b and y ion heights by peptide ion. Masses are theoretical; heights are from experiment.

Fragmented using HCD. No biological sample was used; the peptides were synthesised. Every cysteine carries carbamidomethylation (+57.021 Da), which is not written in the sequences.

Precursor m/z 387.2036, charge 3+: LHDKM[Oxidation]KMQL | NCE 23
-----
(132.102, 16) = y(1);
(251.150, 28) = b(2);
(455.230, 19) = y(7)^2;
(514.754, 25) = b(8)^2;
(523.760, 100) = y(8)^2;
(794.426, 4) = y(6)
-----

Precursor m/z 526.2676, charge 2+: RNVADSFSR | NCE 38
-----
(175.119, 100) = y(1);
(262.151, 22) = y(2);
(409.219, 14) = y(3);
(496.251, 62) = y(4);
(556.284, 40) = b(5);
(611.278, 18) = y(5);
(643.316, 18) = b(6);
(682.315, 21) = y(6);
(781.384, 17) = y(7);
(790.384, 16) = b(7);
(877.416, 14) = b(8);
(895.427, 18) = y(8)
-----

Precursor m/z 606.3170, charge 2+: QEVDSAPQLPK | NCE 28
-----
(147.113, 8) = y(1);
(244.166, 83) = y(2);
(258.108, 40) = b(2);
(291.684, 3) = y(5)^2;
(327.203, 2) = y(6)^2;
(357.177, 12) = b(3);
(357.250, 15) = y(3);
(472.204, 3) = b(4);
(477.766, 3) = y(9)^2;
(485.308, 4) = y(4);
(582.361, 100) = y(5);
(653.398, 28) = y(6);
(740.430, 56) = y(7);
(855.457, 89) = y(8);
(954.525, 65) = y(9);
(968.468, 1) = b(9);
(1083.568, 9) = y(10)
-----

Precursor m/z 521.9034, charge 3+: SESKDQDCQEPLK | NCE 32
-----
(147.113, 16) = y(1);
(217.082, 34) = b(2);
(260.197, 4) = y(2);
(338.151, 2) = b(6)^2;
(357.250, 33) = y(3);
(387.694, 2) = y(6)^2;
(395.664, 2) = b(7)^2;
(486.292, 8) = y(4);
(547.236, 2) = b(5);
(614.351, 12) = y(5);
(630.798, 10) = y(10)^2;
(674.314, 100) = y(11)^2;
(738.835, 13) = y(12)^2;
(774.381, 16) = y(6);
(790.321, 6) = b(7);
(889.408, 8) = y(7);
(1017.467, 5) = y(8);
(1132.494, 14) = y(9)
-----

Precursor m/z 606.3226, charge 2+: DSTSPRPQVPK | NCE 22
-----
(147.113, 2) = y(1);
(203.066, 1) = b(2);
(244.166, 85) = y(2);
(304.114, 2) = b(3);
(343.234, 4) = y(3);
(391.146, 3) = b(4);
(411.253, 5) = y(7)^2;
(435.209, 1) = b(8)^2;
(454.769, 5) = y(8)^2;
(484.743, 4) = b(9)^2;
(505.293, 8) = y(9)^2;
(533.270, 5) = b(10)^2;
(548.809, 100) = y(10)^2;
(568.345, 4) = y(5);
(644.300, 4) = b(6);
(821.499, 12) = y(7);
(869.411, 5) = b(8);
(908.531, 5) = y(8);
(968.480, 75) = b(9)
-----

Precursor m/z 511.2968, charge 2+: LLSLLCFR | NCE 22
-----
(175.119, 2) = y(1);
(227.175, 37) = b(2);
(314.207, 12) = b(3);
(322.187, 4) = y(2);
(354.697, 1) = y(5)^2;
(398.213, 4) = y(6)^2;
(427.292, 7) = b(4);
(454.755, 7) = y(7)^2;
(482.218, 18) = y(3);
(540.376, 3) = b(5);
(595.302, 44) = y(4);
(700.406, 1) = b(6);
(708.386, 11) = y(5);
(795.418, 100) = y(6);
(847.475, 1) = b(7);
(908.502, 7) = y(7)
-----

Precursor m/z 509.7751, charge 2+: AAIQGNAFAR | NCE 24
-----
(143.081, 11) = b(2);
(175.119, 4) = y(1);
(246.156, 7) = y(2);
(256.166, 25) = b(3);
(289.656, 1) = y(5)^2;
(382.196, 27) = y(7)^2;
(384.224, 8) = b(4);
(393.224, 10) = y(3);
(438.738, 71) = y(8)^2;
(441.246, 2) = b(5);
(464.262, 8) = y(4);
(474.257, 5) = y(9)^2;
(555.289, 1) = b(6);
(578.305, 10) = y(5);
(626.326, 1) = b(7);
(635.326, 100) = y(6);
(763.385, 78) = y(7);
(773.394, 1) = b(8);
(844.431, 1) = b(9);
(876.469, 10) = y(8);
(947.506, 1) = y(9)
-----